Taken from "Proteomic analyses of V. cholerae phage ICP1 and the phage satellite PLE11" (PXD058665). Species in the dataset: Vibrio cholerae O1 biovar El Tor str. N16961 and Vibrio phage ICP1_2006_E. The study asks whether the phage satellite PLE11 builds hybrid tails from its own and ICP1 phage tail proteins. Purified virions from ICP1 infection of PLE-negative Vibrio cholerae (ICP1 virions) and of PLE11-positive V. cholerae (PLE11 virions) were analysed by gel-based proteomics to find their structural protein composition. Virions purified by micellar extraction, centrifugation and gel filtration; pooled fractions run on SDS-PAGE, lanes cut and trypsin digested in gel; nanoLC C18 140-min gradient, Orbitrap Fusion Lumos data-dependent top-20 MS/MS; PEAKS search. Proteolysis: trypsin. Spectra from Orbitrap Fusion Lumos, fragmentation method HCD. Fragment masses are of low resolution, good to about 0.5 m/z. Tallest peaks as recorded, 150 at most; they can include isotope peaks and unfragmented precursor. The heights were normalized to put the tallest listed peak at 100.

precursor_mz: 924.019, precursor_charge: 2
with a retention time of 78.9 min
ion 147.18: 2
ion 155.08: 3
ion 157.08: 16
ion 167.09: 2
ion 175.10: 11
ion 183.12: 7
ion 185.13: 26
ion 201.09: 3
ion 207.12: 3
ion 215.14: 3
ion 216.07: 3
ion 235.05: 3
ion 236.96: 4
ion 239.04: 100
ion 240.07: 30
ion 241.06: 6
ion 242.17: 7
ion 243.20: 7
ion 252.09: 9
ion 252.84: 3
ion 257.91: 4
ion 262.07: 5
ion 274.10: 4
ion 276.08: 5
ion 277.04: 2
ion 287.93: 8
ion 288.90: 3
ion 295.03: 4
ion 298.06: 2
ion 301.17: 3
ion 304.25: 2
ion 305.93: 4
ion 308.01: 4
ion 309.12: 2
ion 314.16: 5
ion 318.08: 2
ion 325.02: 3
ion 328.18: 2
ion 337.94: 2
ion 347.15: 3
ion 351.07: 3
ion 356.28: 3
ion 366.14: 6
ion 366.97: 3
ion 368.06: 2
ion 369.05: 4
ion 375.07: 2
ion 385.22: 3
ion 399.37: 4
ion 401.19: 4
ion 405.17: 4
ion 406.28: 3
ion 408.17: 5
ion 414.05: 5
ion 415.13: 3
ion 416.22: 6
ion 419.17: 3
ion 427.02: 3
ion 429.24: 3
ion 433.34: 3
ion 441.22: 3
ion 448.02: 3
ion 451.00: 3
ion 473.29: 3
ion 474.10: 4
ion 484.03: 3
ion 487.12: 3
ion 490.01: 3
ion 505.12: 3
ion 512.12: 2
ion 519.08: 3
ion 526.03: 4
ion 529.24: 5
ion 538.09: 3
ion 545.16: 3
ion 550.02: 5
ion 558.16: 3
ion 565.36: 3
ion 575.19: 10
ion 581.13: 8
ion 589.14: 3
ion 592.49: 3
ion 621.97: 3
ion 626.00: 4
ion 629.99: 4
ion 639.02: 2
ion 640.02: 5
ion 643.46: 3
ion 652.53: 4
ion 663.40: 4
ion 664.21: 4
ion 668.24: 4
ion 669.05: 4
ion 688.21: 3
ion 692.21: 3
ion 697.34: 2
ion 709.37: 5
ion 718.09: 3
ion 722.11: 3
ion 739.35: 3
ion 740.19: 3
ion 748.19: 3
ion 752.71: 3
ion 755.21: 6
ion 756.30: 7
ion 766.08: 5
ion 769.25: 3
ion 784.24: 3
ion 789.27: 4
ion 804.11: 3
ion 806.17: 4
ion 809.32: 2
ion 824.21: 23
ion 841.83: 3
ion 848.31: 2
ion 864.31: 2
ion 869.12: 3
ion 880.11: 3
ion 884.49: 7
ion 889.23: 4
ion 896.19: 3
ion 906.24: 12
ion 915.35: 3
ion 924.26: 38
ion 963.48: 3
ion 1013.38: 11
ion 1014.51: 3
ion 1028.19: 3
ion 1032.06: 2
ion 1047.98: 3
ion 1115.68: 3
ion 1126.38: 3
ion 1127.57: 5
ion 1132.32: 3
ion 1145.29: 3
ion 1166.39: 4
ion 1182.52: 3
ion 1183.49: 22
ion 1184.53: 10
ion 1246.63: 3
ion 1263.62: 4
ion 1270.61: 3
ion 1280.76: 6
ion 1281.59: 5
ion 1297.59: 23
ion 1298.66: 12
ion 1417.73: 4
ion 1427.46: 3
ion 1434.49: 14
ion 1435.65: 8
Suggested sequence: ALEVHNGLQ(deam)QNILQIR, probability 0.90 or ALEVHNGLQQ(deam)NILQIR, probability 0.05
Localization is not certain.
Modified residues: deamidation on Q9
Molecular formula: C80H135N25O25
Monoisotopic mass: 1846.0061 Da
Matched intensity: 23%
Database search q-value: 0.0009
From protein: Flagellar hook protein FlgE (VC_2197, Q9KQ10)
Residues: 419-434
Neutral mass: 1846.023 Da
Order taken from the database: A1-L2, G7-L8, N11-I12
Peak annotations (first sequence): {"185.13": "b2+", "1297.59": "y11+", "1183.49": "y10+", "157.08": "a2+", "1434.49": "y12+", "1298.66": "y11+ iso1", "175.10": "y1+", "1013.38": "y8+", "1184.53": "y10+ iso1", "1435.65": "y12+ iso1", "287.93": "y2+", "884.49": "y7+", "756.30": "y6+", "416.22": "y3+", "314.16": "b3+", "529.24": "y4+", "1014.51": "y8+ iso1", "963.48": "b9+"}